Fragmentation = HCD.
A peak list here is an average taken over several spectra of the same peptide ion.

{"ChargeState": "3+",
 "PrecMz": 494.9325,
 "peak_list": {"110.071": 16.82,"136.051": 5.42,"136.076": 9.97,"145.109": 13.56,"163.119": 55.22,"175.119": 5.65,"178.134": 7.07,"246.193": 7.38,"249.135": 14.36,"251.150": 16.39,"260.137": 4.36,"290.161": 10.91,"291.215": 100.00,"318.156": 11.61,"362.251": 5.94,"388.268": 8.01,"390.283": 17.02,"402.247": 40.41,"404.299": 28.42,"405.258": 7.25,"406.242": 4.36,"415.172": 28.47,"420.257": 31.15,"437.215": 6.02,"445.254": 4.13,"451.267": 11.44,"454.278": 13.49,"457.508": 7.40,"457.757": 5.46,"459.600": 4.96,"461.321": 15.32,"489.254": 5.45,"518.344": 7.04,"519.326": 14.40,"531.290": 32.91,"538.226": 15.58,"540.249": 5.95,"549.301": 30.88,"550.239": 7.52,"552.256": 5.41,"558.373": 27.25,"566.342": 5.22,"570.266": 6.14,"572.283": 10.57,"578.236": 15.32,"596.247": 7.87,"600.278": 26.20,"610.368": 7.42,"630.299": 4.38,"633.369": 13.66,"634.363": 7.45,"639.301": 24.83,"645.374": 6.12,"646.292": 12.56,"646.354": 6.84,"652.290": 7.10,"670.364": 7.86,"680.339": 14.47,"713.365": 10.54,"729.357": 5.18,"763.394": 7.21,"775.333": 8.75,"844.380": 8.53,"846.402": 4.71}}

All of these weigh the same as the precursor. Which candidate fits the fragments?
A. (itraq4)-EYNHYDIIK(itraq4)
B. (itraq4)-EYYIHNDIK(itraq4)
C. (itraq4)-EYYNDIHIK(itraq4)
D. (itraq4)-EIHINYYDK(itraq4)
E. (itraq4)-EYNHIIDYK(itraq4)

It's B: (itraq4)-EYYIHNDIK(itraq4). How many b and y ions match? 4 for A, 8 for B, 5 for C, 4 for D and 4 for E.

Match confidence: almost certain
Assignments:
| m/z | ion |
|---|---|
| 291.215 | y1 |
| 404.299 | y2 |
| 519.326 | y3 |
| 633.369 | y4 |
| 437.215 | b2 |
| 600.278 | b3 |
| 713.365 | b4 |
| 540.249 | b7²⁺ |
| 572.283 | a3 |
| 489.254 | prec-NH3³⁺ |
| 110.071 | Imm-H |
| 136.076 | Imm-Y |
| 145.109 | whole tag |
| 634.363 | y4 13C |